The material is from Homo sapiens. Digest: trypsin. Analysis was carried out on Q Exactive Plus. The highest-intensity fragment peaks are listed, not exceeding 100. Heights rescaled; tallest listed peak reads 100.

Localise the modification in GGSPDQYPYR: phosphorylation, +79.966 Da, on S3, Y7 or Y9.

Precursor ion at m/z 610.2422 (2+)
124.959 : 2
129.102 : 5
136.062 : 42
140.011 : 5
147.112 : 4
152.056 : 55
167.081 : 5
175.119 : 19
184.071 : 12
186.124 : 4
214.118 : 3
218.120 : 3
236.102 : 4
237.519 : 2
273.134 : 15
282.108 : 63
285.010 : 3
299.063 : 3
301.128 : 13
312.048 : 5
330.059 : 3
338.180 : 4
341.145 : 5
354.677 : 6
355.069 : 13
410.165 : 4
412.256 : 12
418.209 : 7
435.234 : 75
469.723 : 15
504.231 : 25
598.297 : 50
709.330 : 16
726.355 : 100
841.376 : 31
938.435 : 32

Position of the modification: S3. Written out: GGS[+79.9663]PDQYPYR. Ion(s) y4 at 598.297, y5 at 726.355 and y7 at 938.435: match for S3, no match for Y7. Localization to S3 is in line with y3 at 435.234, y4 at 598.297 and y5 at 726.355; localization to Y9 is not.

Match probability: 0.99
Peak labels:
y1	175.119
b3-H3PO4	184.071
y2	338.180
int(PDQ)	341.145
y3-NH3	418.209
y3	435.234
y7 2+	469.723
y8-H3PO4 2+	504.231
y4	598.297
y5-NH3	709.330
y5	726.355
y6	841.376
y7	938.435